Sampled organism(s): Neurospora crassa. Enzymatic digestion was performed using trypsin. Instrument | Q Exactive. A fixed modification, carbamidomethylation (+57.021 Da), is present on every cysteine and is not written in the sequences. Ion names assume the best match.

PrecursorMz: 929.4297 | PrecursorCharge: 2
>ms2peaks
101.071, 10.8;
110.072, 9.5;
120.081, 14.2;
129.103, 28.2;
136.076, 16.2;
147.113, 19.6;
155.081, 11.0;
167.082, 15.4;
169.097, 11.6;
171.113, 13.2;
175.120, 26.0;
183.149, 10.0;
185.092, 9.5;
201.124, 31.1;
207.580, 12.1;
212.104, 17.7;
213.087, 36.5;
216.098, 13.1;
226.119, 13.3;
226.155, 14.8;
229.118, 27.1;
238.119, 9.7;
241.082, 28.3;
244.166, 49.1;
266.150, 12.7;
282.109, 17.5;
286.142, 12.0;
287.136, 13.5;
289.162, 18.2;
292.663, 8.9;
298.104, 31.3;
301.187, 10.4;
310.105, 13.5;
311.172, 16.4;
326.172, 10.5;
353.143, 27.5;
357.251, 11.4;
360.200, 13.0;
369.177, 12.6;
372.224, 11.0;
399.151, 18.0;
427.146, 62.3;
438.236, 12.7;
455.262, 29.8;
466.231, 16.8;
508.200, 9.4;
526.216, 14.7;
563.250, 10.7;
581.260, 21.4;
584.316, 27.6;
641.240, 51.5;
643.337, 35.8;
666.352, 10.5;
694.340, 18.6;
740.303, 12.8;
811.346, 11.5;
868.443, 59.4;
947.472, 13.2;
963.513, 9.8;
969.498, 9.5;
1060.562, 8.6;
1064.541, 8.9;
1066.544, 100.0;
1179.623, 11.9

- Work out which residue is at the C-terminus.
  Arginine (R).

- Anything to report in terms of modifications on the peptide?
  Reportable modification: yes; phosphorylation on S4.

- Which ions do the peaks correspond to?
  - 175.120: y1+
- 289.162: y3+
- 360.200: y4+
- 643.337: y6+
- 868.443: y9+
- 969.498: y10+
- 1066.544: y11+
- 1179.623: y12+
- 229.118: b2+
- 369.177: b4-H3PO4+
- 466.231: b5-H3PO4+
- 581.260: b6-H3PO4+
- 694.340: b7-H3PO4+
- 201.124: a2+
- 226.119: int PGA
- 326.172: int PDL

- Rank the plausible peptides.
  DLAS(+79.97)PDLPTPGAPWAGGR, 99%

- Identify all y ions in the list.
  y1, y3, y4, y6, y9, y10, y11 and y12.

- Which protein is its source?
  alpha-1,3-glucan synthase (NCU08132, Q7S4J9), residues 1704 to 1721.

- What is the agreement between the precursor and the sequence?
  Using the theoretical m/z of 929.4302, one obtains an error of -0.5 ppm.